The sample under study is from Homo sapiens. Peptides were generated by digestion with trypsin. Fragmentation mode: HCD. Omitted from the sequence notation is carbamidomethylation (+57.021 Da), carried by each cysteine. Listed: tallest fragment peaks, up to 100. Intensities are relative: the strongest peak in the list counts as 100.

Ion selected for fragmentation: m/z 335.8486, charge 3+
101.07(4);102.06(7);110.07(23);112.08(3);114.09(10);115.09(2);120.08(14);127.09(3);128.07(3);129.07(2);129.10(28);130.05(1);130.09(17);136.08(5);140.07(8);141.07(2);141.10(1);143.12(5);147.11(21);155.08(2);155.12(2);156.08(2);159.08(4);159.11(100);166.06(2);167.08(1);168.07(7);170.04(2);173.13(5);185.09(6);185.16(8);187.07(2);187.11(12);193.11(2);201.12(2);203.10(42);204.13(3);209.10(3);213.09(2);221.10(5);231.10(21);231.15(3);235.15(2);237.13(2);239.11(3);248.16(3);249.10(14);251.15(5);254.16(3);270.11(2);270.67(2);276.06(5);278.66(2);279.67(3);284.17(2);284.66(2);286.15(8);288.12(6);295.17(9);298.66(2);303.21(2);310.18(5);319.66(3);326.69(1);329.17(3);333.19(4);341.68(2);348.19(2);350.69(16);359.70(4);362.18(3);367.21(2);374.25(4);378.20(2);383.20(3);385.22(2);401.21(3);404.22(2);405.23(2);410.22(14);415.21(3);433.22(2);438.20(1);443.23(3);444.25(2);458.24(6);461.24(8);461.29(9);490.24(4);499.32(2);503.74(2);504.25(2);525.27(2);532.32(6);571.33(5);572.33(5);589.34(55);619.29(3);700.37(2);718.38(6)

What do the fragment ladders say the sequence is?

The precursor has m/z 335.8486 and charge 3+, which gives a neutral mass of 1004.524 Da.

y ions read from the C-terminal end; the starting point is water plus a proton (19.018):
y1 147.11: +128.09 = K
y2 303.21: +156.10 = R
y3 374.25: +71.04 = A
y4 461.29: +87.04 = S
y5 532.32: +71.03 = A
y6 589.34: +57.02 = G
y7 718.38: +129.04 = E
Last y ion to MH+: 287.15 = a mass that would fit M + R

The steps fix (287.15 Da)EGASARK, where a mass stands for residues that they leave open.

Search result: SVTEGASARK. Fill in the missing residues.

287.15 = SVT (calculated 287.148)
Calculated mass 1004.525 Da; observed 1004.524 Da.

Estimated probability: 0.99
Labelled peaks:
y1	147.11
y2	303.21
y3	374.25
y4	461.29
y4(2+)	231.15
y5	532.32
y6	589.34
y6(2+)	295.17
y7	718.38
y7(2+)	359.70
y8(2+)	410.22
b2	187.11
y1-18	129.10
y1-17	130.09
y6-18	571.33
y7-18	700.37
y7-18(2+)	350.69
y8-18(2+)	401.21
a2	159.11
GA-28 internal	101.07
GA internal	129.07
AS-18 internal	141.07
AS internal	159.08
VT-28 internal	173.13
EG internal	187.07
VT internal	201.12
TE-28 internal	203.10
TE-18 internal	213.09
TE internal	231.10
TEG-18 internal	270.11
TEG internal	288.12
imm. E	102.06